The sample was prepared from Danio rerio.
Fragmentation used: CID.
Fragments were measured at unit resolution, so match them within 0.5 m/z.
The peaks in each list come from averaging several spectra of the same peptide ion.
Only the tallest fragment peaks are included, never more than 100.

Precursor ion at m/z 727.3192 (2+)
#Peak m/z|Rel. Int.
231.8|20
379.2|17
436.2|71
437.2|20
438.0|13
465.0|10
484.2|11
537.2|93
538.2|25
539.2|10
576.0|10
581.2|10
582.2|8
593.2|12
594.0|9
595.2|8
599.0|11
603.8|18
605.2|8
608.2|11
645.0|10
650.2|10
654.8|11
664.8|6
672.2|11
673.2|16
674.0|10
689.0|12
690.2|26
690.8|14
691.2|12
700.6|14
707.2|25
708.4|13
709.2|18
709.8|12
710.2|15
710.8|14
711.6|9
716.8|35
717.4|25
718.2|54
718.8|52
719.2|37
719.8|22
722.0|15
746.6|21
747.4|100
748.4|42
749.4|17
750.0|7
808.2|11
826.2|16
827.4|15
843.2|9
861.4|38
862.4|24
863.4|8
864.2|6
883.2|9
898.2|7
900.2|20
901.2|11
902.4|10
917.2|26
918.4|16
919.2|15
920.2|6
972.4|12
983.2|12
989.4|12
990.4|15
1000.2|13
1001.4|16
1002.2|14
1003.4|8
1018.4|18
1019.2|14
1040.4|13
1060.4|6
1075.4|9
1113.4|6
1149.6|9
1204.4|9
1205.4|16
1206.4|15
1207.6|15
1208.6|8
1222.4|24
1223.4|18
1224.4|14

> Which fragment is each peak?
{"y7": 747.4, "y5": 537.2, "y4": 436.2, "p-H2O(2+)": 718.2, "y7 13C": 748.4, "y8": 861.4, "y5 13C": 538.2, "b6": 707.2, "b11": 1222.4, "y8 13C": 862.4, "y4 13C": 437.2, "b11 13C": 1223.4, "b9": 1018.4, "y11(2+)": 603.8, "y3": 379.2, "b11-NH3": 1205.4, "b11-NH3 13C": 1206.4, "y9": 989.4, "b5": 593.2, "y9-NH3": 972.4, "y6": 650.2, "b4": 465.0, "y10": 1149.6, "b10": 1075.4, "b11-H2O": 1204.4}

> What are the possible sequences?
C[Carbamidomethyl]SGC[Carbamidomethyl]QNPITGFGR (99%)

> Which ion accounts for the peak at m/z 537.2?
You are looking at y5 at m/z 537.2, which corresponds to the last 5 residues (TGFGR), charge 1+.